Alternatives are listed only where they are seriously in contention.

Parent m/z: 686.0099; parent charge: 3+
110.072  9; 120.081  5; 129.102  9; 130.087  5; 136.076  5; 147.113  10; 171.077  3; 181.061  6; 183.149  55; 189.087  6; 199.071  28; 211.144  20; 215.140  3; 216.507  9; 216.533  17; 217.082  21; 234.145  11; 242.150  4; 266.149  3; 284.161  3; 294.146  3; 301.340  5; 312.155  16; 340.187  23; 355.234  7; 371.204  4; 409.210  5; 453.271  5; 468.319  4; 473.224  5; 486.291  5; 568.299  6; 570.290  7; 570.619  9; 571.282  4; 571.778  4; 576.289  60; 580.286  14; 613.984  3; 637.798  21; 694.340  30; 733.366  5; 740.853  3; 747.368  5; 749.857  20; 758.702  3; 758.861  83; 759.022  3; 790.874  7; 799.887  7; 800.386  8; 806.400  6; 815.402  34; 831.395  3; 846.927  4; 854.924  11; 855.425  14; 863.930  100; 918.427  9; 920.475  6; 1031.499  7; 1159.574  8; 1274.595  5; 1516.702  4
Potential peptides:
1. ESLPIELDQLSGRGSCHSK, probability 99%
Error: +1.2 ppm; Share of listed intensity explained: 83%; Bonds covered: 13 of 18; Protein match: Oxidation resistance protein 1 (Oxr1, Q4KMM3); Position in protein: 284-302; Residues whose order the peaks leave open: E1-S2, G12-C16
Fragment matches:
110.072  9 imm(H); 120.081  5 ?; 129.102  9 y1-H2O; 130.087  5 y1-NH3; 136.076  5 ?; 147.113  10 y1; 171.077  3 ?; 181.061  6 ?; 183.149  55 int LP-CO; 189.087  6 a2; 199.071  28 b2-H2O; 211.144  20 int LP; 215.140  3 ?; 216.507  9 ?; 216.533  17 ?; 217.082  21 b2; 234.145  11 y2; 242.150  4 int QL; 266.149  3 ?; 284.161  3 ?; 294.146  3 ?; 301.340  5 ?; 312.155  16 b3-H2O; 340.187  23 int PIE; 355.234  7 ?; 371.204  4 y3; 409.210  5 b4-H2O; 453.271  5 int LPIE; 468.319  4 ?; 473.224  5 ?; 486.291  5 ?; 568.299  6 int PIELD; 570.290  7 ?; 570.619  9 ?; 571.282  4 y11-H2O²⁺; 571.778  4 y11-NH3²⁺; 576.289  60 y16³⁺; 580.286  14 y11²⁺; 613.984  3 y17³⁺; 637.798  21 y12²⁺; 694.340  30 y13²⁺; 733.366  5 ?; 740.853  3 ?; 747.368  5 ?; 749.857  20 y14-H2O²⁺; 758.702  3 ?; 758.861  83 y14²⁺; 759.022  3 ?; 790.874  7 ?; 799.887  7 ?; 800.386  8 ?; 806.400  6 y15-H2O²⁺; 815.402  34 y15²⁺; 831.395  3 y8; 846.927  4 ?; 854.924  11 y16-H2O²⁺; 855.425  14 y16-NH3²⁺; 863.930  100 y16²⁺; 918.427  9 y9; 920.475  6 y17²⁺; 1031.499  7 y10; 1159.574  8 y11; 1274.595  5 y12; 1516.702  4 y14

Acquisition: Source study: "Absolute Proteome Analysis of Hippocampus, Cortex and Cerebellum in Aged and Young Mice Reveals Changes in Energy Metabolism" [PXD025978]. Species of origin: Mus musculus. Conditions of this sample: strain: C57BL/10J; extract: SDS lysate, MED FASP LysC and trypsin digest. The digestion used trypsin. Which instrument and fragmentation? Q Exactive HF and HCD.